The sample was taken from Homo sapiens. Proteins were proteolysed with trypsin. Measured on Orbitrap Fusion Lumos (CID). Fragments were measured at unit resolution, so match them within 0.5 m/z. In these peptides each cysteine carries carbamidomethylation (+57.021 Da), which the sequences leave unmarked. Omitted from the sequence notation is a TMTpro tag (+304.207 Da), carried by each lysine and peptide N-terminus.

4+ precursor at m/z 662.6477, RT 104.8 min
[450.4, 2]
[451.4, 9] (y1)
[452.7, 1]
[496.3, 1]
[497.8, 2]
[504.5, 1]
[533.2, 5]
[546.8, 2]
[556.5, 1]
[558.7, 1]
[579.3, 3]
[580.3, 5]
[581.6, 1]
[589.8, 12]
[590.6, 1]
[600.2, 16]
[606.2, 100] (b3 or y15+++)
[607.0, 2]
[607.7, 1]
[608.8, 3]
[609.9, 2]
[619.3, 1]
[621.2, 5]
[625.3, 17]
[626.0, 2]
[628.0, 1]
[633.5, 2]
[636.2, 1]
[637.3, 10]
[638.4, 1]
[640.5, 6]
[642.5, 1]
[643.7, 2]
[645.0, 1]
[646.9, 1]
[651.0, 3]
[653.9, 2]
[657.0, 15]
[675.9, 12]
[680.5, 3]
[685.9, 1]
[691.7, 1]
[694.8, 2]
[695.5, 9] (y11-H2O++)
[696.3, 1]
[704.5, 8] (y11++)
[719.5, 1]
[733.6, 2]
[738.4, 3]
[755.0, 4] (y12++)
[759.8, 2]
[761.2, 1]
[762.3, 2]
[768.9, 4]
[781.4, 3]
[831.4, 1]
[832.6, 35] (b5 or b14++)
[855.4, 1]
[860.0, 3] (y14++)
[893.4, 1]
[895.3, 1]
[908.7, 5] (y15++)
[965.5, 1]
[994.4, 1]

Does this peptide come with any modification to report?
No modification to report.

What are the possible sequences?
  EGDIIPPLTGATPPLIGHLK (0.99)